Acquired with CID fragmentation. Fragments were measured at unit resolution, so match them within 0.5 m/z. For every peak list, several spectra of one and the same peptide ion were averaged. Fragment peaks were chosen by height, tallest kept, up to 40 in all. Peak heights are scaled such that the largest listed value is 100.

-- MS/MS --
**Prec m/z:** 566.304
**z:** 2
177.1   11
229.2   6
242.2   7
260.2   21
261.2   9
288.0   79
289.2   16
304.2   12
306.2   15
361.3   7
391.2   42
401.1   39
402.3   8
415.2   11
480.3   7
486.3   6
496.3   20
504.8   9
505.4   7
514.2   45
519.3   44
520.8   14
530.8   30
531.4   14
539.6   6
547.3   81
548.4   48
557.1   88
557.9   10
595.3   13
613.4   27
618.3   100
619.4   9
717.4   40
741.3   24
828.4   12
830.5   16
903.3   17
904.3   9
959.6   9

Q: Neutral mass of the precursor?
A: A neutral mass of 1130.593 Da follows from (m/z − 1.00728) × 2.

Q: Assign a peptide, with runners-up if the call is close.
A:
#1 ATELVVQSER, 0.99

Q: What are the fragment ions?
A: 304.2 y(2); 391.2 y(3); 415.2 b(4); 480.3 y(8) 2+; 486.3 a(5); 496.3 b(5)-H2O; 514.2 b(5); 519.3 y(4); 530.8 y(9) 2+; 557.1 parent-H2O 2+; 595.3 b(6)-H2O; 613.4 b(6); 618.3 y(5); 619.4 y(5) isotope; 717.4 y(6); 741.3 b(7); 828.4 b(8); 830.5 y(7); 959.6 y(8)